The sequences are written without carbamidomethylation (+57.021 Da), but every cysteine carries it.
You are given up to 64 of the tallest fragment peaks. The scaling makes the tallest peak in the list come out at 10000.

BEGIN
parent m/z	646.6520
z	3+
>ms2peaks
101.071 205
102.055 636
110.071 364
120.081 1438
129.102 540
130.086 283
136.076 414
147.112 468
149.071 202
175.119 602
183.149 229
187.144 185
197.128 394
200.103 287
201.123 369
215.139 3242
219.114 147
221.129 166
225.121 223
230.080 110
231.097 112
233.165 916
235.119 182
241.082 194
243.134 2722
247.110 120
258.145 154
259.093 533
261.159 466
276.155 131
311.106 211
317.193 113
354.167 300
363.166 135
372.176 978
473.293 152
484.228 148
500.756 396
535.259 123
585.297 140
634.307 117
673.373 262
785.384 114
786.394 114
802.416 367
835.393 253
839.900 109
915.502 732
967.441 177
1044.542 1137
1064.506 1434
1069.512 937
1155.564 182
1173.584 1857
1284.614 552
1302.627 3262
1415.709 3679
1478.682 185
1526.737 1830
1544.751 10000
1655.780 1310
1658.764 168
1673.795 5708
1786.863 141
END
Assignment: IFAQYM(ox)VPHSLETEEK - probable, 90%
Formula: C87H132N20O28S
Precursor error: +5.2 ppm
Matched intensity: 14%
Cleavages seen: 5 of 15
Source protein: Sister chromatid cohesion protein PDS5 homolog A (pds5a, A1L1F4)
Location: 463-478
Neutral mass: 1936.934 Da
Matched peaks:
Q immonium: 101.07
E immonium: 102.06
H immonium: 110.07
F immonium: 120.08
y1-H2O+: 129.10
y1-NH3+: 130.09
Y immonium: 136.08
y1+: 147.11
a2+: 233.17
y2-H2O+: 258.15
b2+: 261.16
y2+: 276.16
y9++: 535.26
y9+: 1069.51
y12+: 1478.68

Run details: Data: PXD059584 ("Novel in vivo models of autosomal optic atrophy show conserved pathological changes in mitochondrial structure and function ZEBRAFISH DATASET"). Species sampled: Danio rerio. Sample details: material: larval heads. Proteolytic enzyme: trypsin. Instrument | Q Exactive. Fragment peaks have been charge-reduced to 1+ wherever their charge could be determined.